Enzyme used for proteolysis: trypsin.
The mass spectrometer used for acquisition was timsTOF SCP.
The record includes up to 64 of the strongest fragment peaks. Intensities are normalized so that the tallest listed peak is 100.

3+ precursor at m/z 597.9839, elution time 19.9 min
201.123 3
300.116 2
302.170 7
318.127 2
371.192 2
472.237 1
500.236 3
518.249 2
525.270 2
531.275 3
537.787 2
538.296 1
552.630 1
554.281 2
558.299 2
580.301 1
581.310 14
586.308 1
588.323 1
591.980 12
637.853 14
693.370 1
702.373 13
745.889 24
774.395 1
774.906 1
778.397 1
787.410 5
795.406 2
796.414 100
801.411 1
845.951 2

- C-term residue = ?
  Arginine (R).

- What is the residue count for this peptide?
  15 amino acid residues.

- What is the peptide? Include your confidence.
  TVTSELSTTQRLWNR, 0.99

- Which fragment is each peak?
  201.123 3 b2
300.116 2 unknown
302.170 7 b3
318.127 2 unknown
371.192 2 b4-H2O
472.237 1 unknown
500.236 3 b5-H2O
518.249 2 b5
525.270 2 unknown
531.275 3 y13^3+
537.787 2 unknown
538.296 1 unknown
552.630 1 unknown
554.281 2 unknown
558.299 2 unknown
580.301 1 unknown
581.310 14 y9^2+
586.308 1 unknown
588.323 1 y4
591.980 12 parent-H2O^3+
637.853 14 y10^2+
693.370 1 y11-H2O^2+
702.373 13 y11^2+
745.889 24 y12^2+
774.395 1 unknown
774.906 1 unknown
778.397 1 unknown
787.410 5 y13-H2O^2+
795.406 2 unknown
796.414 100 y13^2+
801.411 1 unknown
845.951 2 y14^2+